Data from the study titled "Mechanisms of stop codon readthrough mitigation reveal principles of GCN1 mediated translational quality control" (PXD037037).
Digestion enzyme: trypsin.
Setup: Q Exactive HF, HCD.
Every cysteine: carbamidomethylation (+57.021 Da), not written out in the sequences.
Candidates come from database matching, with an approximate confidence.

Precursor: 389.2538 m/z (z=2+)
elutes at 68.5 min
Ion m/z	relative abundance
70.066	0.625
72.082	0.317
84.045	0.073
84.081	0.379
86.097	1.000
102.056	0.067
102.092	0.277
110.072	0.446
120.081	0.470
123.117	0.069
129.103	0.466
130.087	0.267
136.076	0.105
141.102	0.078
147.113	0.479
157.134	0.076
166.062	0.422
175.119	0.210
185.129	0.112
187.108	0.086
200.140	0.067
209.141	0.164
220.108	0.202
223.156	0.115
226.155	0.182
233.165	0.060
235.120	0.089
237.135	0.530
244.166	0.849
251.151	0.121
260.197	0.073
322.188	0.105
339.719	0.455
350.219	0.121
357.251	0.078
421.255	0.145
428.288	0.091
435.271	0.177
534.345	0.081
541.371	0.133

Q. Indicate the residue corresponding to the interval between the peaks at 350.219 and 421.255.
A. The gap equals 71.036 and corresponds to alanine (A), which has a residue mass of 71.037.

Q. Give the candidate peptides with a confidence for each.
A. VHIALPK 99%

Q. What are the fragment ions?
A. imm. P = 70.066 | imm. V = 72.082 | imm. K-NH3 = 84.081 | imm. L/I = 86.097 | imm. H = 110.072 | y1-H2O = 129.103 | y1-NH3 = 130.087 | y1 = 147.113 | IA-CO internal = 157.134 | IA internal = 185.129 | a2 = 209.141 | HI-CO internal = 223.156 | y2-H2O = 226.155 | b2 = 237.135 | y2 = 244.166 | HI internal = 251.151 | HIA internal = 322.188 | y6^2 = 339.719 | b3 = 350.219 | y3 = 357.251 | b4 = 421.255 | y4 = 428.288 | HIAL internal = 435.271 | b5 = 534.345 | y5 = 541.371

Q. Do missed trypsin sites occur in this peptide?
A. Count: 0.

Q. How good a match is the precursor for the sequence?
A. The deviation from the calculated m/z of 389.2527 is +2.8 ppm.

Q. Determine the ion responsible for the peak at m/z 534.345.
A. m/z 534.345, ion b5, the first 5 residues (VHIAL), charge 1+.